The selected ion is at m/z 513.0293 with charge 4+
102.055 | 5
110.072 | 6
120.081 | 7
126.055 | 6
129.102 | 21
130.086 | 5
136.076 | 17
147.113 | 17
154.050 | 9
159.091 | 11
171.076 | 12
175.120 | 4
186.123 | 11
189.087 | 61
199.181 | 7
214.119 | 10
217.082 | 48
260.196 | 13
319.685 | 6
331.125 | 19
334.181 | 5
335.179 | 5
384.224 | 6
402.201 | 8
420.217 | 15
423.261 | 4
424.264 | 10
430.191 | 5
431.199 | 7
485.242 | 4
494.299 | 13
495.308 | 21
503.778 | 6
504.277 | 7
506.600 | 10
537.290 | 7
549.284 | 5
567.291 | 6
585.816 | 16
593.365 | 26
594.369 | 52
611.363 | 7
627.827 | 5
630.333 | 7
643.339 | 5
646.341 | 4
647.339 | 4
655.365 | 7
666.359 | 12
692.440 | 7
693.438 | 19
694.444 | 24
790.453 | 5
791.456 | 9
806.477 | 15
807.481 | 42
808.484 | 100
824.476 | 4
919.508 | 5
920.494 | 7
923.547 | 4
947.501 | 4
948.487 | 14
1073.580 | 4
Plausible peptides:
#1 STIHQVVNPPKELWGTSR [90%]
Chemical formula: C91H145N27O27; Error: +3.8 ppm; Cleavages seen: 7 of 17; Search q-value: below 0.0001; Protein match: 2OG-Fe(II) oxygenase (Celly_2923, F0RC76); Order not shown by the fragments: S1-T2, I3-Q5, V7-N8, K11-W14, G15-S17
Interpreted peaks: 189.087 = b2, 585.816 = y10^2, 420.217 = y4, 171.076 = b2-18, 666.359 = b6, 159.091 = imm W, 537.290 = b10^2, 110.072 = imm H, 567.291 = b5, 549.284 = b5-18, 102.055 = imm E, 1073.580 = b10, 175.120 = y1
Another precursor seems to contribute: SENVVAYIK/2 at m/z 511.78, with 147.113 = y1, 217.082 = b2, 260.196 = y2, 331.125 = b3, 423.261 = y3, 430.191 = b4, 494.299 = y4, 593.365 = y5, 692.440 = y6, 806.477 = y7

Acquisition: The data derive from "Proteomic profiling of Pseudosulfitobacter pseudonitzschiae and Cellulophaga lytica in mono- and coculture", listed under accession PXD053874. Species listed for the study: Cellulophaga lytica and Pseudosulfitobacter pseudonitzschiae. Cells harvested from RMAR agar plates, lysed in SDS/DTT buffer by sonication, digested using protein aggregation capture on microparticles; nano-LC (nLC1000) Orbitrap Exploris 480 data-dependent MS/MS, label-free quantification with MaxQuant. Sample conditions: material: cells from agar colonies; medium: RMAR agar (1.2% agar). Digestion protease: trypsin. Tandem mass spectra were obtained on Orbitrap Exploris 480 by means of HCD fragmentation.